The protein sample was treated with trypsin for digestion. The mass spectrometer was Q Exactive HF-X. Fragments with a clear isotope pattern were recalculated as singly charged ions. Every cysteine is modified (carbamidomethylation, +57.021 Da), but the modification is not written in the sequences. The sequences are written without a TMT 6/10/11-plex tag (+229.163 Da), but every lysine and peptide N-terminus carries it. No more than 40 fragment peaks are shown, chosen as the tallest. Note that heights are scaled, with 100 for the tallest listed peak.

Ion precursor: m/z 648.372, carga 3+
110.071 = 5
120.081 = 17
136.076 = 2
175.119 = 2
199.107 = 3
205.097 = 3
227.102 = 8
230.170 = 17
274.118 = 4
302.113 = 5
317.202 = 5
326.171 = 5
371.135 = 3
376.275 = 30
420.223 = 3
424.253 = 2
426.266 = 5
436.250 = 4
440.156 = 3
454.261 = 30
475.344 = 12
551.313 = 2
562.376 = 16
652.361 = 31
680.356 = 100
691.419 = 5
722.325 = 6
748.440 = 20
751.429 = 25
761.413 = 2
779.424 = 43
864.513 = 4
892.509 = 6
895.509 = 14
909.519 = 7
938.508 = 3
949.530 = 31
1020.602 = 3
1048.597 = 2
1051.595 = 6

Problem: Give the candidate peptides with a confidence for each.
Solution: SHPEVIGVFGESVK, very high, 99%

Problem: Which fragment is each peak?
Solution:
b4	680.356
b5	779.424
a4	652.361
b7	949.530
y1	376.275
b2	454.261
a5	751.429
y5	748.440
cleaved tag	230.170
F immonium	120.081
y3	562.376
y6	895.509
y2	475.344
int. PE	227.102
y8	1051.595
b6	892.509
H immonium	110.071
a2	426.266
y4	691.419
b1	317.202
int. PEV	326.171
b2-H2O	436.250
a6	864.513
int. FG	205.097
a8	1020.602
int. PE-CO	199.107
b8	1048.597
b5-H2O	761.413
b3	551.313

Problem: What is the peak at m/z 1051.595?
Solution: m/z: 1051.595 | Ion: y8 | Description: the last 8 residues (GVFGESVK), charge 1+

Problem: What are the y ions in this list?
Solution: y1, y2, y3, y4, y5, y6 and y8.

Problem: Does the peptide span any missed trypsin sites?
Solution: No, none.